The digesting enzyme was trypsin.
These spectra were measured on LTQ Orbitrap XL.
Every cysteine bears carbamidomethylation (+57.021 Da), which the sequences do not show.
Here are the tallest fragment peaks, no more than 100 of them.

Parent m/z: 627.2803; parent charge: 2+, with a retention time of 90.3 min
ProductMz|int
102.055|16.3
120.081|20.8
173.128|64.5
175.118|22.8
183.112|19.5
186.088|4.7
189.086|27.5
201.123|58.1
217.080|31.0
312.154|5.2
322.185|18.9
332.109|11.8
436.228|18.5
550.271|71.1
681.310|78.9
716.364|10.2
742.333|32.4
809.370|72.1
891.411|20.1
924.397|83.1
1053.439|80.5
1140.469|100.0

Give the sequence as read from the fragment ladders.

With m/z 627.2803 and charge 2+, the precursor has a neutral mass of 1252.546 Da.

y series | from C-terminus | start H2O + H+ (19.018):
y1 175.118: +156.100 = R
y2 322.185: +147.067 = F
y3 436.228: +114.043 = N
y4 550.271: +114.043 = N
y5 681.310: +131.039 = M
y6 809.370: +128.060 = Q
y7 924.397: +115.027 = D
y8 1053.439: +129.042 = E
y9 1140.469: +87.030 = S
Remainder from the last y ion to MH+: 113.08 = L/I

Peptide matched to the spectrum: ISEDQMNNFR, computed mass 1252.551 Da. The ladders do not distinguish L from I.

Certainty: 99%
Peak assignments: 1140.469 [y9]; 924.397 [y7]; 1053.439 [y8]; 681.310 [y5]; 809.370 [y6]; 550.271 [y4]; 173.128 [a2]; 201.123 [b2]; 217.080 [internal SE]; 189.086 [internal SE-CO]; 175.118 [y1]; 120.081 [imm(F)]; 183.112 [b2-H2O]; 322.185 [y2]; 436.228 [y3]; 102.055 [imm(E)]; 332.109 [internal SED]; 312.154 [b3-H2O]